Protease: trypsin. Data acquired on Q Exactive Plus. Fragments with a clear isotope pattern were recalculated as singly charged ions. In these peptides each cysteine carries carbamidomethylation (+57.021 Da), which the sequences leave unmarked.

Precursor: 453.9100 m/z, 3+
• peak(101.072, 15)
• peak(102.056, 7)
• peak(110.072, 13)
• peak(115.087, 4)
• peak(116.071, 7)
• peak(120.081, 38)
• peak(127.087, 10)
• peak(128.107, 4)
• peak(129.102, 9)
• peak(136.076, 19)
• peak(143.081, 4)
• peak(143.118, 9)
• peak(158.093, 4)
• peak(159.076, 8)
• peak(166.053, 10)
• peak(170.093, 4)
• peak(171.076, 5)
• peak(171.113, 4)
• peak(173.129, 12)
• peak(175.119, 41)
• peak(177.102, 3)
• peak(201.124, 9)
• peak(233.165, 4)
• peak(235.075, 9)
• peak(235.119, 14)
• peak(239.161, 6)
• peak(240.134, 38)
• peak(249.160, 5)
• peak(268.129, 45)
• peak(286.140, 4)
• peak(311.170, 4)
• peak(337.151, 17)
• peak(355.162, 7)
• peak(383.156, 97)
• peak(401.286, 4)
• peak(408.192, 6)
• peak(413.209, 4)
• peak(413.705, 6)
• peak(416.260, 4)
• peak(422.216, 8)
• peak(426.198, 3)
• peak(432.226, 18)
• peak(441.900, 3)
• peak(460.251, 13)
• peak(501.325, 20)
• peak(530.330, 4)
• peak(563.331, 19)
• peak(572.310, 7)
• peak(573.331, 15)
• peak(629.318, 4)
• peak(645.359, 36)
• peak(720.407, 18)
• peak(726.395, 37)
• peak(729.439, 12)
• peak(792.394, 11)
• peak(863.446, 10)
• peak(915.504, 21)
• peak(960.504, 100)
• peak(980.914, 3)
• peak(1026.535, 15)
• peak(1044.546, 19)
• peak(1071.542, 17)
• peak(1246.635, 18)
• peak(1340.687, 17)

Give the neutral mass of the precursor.
A neutral mass of 1358.708 Da follows from (m/z − 1.00728) × 3.

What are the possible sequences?
LSAQPHYFGIAR - 99%

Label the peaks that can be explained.
y1 175.119 | y4 416.260 | y5 563.331 | y6 726.395 | y7 863.446 | y7++ 432.226 | y8 960.504 | y11 1246.635 | b2 201.124 | y1-NH3 158.093 | y9-NH3 1071.542 | a2 173.129 | imm Q 101.072 | imm H 110.072 | imm F 120.081 | imm Y 136.076

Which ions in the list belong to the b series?
b2.

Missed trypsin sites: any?
It has none.